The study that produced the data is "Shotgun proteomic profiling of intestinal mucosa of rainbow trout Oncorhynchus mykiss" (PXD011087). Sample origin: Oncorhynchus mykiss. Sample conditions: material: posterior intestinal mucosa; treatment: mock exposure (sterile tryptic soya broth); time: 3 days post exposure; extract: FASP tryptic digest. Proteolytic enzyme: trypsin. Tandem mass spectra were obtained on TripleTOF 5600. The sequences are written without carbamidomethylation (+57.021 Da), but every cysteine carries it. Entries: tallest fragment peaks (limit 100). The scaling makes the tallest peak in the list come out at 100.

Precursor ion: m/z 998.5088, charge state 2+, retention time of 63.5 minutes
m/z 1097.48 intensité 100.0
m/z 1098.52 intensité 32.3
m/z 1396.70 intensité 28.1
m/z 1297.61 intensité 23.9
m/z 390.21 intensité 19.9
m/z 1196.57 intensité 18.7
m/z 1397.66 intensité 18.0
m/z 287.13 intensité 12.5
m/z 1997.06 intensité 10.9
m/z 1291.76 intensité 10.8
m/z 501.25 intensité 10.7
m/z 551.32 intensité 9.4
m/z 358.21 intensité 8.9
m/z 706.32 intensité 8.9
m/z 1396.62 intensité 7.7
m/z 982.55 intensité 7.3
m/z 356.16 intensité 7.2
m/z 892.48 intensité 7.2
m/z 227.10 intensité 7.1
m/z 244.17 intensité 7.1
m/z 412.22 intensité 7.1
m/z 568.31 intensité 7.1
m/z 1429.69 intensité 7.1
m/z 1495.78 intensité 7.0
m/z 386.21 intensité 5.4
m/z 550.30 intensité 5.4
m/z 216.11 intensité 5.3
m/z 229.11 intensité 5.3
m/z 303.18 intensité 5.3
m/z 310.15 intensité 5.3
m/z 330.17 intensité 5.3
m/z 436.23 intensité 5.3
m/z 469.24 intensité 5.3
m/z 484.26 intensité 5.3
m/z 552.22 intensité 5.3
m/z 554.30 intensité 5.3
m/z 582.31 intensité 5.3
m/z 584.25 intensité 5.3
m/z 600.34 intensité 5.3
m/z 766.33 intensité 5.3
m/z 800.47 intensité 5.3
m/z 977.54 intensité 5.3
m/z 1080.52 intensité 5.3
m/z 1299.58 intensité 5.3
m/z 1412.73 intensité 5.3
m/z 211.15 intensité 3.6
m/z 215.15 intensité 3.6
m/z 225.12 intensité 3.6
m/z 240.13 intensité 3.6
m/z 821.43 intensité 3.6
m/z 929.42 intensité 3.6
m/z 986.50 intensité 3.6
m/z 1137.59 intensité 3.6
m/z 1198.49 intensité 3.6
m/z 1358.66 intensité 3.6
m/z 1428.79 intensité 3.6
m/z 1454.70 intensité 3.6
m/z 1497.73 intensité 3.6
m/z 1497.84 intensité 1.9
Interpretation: TITNAVVTVPAYFNDSQR
How sure: fairly confident
Other contenders: n/a
PTMs: none; Monoisotopic mass: 1995.0062 Da; Mass error: -1.6 ppm; Explained intensity: 41%; Backbone bonds with an ion: 8 of 17; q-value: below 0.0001; Residues whose order the peaks leave open: T1-A5, P10-A11, Y12-D15, Q17-R18
Identified fragments: y(2) (303.18) | y(3) (390.21) | y(7) (929.42) | y(9) (1097.48) | y(10) (1196.57) | y(11) (1297.61) | y(12) (1396.70) | y(13) (1495.78) | b(6) (600.34) | b(4)-H2O (412.22) | b(6)-H2O (582.31)